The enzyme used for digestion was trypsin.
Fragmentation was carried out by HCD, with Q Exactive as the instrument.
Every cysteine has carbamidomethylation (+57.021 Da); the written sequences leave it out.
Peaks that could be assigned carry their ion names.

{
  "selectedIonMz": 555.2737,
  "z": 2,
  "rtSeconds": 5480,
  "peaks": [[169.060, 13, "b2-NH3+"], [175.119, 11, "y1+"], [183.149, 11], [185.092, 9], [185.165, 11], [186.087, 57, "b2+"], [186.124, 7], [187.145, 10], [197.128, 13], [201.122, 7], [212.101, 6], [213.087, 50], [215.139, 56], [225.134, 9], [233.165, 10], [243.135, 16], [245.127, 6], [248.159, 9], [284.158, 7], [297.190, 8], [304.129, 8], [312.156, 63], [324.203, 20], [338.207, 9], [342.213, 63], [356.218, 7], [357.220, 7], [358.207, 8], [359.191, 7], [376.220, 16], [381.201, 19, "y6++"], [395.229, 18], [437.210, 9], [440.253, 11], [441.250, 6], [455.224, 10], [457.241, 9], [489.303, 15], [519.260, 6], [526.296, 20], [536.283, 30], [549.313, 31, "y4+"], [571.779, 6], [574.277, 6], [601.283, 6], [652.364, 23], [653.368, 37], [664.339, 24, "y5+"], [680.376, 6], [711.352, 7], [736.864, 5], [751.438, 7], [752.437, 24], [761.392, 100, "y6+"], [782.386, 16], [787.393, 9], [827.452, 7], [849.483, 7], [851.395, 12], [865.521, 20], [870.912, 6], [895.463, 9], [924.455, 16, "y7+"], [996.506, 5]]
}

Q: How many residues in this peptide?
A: 9 amino acid residues.

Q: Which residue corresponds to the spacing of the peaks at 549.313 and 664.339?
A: Difference 115.026, in line with aspartate (D) (residue mass 115.027).

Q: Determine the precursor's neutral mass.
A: Computed: 1108.533 Da. Method: (m/z − 1.00728) × 2.

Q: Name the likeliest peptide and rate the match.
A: ANYPDLFNR (very strong, 99%)
Probably co-isolated: EILVYIQTK, 2+, precursor 553.83. Ions: 243.135: b2+ | 248.159: y2+ | 356.218: b3+ | 376.220: y3+ | 489.303: y4+ | 652.364: y5+ | 751.438: y6+